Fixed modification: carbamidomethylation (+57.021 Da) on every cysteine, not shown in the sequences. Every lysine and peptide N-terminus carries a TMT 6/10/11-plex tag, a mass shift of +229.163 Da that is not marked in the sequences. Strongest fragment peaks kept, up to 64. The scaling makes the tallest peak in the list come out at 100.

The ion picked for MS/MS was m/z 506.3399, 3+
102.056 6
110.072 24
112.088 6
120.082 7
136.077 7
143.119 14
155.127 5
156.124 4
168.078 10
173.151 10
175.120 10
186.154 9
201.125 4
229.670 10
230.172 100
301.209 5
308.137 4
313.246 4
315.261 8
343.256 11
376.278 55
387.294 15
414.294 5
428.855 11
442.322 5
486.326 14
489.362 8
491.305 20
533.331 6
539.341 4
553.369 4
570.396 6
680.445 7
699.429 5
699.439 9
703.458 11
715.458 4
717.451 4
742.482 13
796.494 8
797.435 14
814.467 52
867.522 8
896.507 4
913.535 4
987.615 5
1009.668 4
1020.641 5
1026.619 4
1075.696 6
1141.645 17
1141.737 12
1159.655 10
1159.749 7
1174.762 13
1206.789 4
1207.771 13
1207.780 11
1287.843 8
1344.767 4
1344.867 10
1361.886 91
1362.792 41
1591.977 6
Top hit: IVNKIDK
Probability correct: 90%
Lower-ranked matches: none found
Calculated monoisotopic mass: 1515.9957 Da
Precursor error: +1.4 ppm
Matched intensity: 28%
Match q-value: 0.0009
Protein's organism: Cupriavidus necator
Measured neutral mass: 1515.998 Da
Ion assignments:
* 230.172 = whole tag
* 376.278 = y1
* 491.305 = y2
* 1174.762 = y6
* 1141.737 = b6
* 343.256 = b1
* 315.261 = a1
* 1075.696 = y5
* 442.322 = b2
* 539.341 = b3-NH3

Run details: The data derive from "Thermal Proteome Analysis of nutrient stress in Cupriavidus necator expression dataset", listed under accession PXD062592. The biological source of the sample is Cupriavidus necator H16. The digest was prepared with trypsin. What were the spectra measured on? Q Exactive. The peak lists were processed by MaxQuant, which moves fragments of known charge to their 1+ m/z.